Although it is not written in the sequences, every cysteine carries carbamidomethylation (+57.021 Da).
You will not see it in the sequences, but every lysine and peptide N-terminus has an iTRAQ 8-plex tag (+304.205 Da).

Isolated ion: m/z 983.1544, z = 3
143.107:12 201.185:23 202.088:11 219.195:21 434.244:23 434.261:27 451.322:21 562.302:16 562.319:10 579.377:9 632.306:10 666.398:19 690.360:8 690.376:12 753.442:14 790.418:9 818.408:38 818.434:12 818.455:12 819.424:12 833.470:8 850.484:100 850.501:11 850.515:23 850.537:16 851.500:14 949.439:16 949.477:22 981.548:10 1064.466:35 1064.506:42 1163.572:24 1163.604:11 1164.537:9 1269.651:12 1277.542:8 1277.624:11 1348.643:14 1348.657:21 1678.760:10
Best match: EQQQMDVNASNESSNMPSSQK
ID confidence: 0.99
Modified residues: only the fixed ones
Formula: C104[13C]14H195N35[15N]2O46S2
Calculated monoisotopic mass: 2946.3909 Da
Intensity explained: 39%
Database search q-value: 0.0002
Protein's organism: Arachis hypogaea
Measured neutral mass: 2946.441 Da
Peak labels: y1 at 451.322, y2 at 579.377, y3 at 666.398, y4 at 753.442, y5 at 850.501, y6 at 981.548, y9 at 1269.651, b1 at 434.261, b2 at 562.319, b3 at 690.376, b4 at 818.434, b5 at 949.477, b6 at 1064.506, b7 at 1163.572, b8 at 1277.624, b9 at 1348.643, b12 at 1678.760, y5-NH3 at 833.470

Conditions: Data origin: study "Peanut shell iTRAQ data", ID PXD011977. Species of origin: Arachis hypogaea. Experimental condition: run type: fraction series; material: shell; extract: high-pH reversed-phase peptide fraction; itraq channels: mixed treatment conditions. Digestion of the proteins employed trypsin. MS used: TripleTOF 5600.